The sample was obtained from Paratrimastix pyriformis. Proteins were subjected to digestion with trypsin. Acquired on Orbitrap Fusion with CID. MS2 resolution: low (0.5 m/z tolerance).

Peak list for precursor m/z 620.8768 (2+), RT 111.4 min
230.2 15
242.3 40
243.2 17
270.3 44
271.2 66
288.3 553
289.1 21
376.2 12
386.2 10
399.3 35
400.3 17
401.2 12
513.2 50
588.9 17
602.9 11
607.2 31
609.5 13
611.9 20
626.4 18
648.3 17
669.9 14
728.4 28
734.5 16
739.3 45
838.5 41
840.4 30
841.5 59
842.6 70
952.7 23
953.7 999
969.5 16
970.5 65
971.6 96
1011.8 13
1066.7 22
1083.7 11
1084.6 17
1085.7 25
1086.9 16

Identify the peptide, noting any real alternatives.
[TMT6plex]-GPELLVDLR
Posterior probability: 98%

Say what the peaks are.
m/z 270.3: y2-H2O
m/z 271.2: y2-NH3
m/z 288.3: y2
m/z 513.2: b3
m/z 611.9: parent-H2O^2
m/z 728.4: y6
m/z 739.3: b5
m/z 838.5: b6
m/z 840.4: y7-NH3
m/z 953.7: b7
m/z 1066.7: b8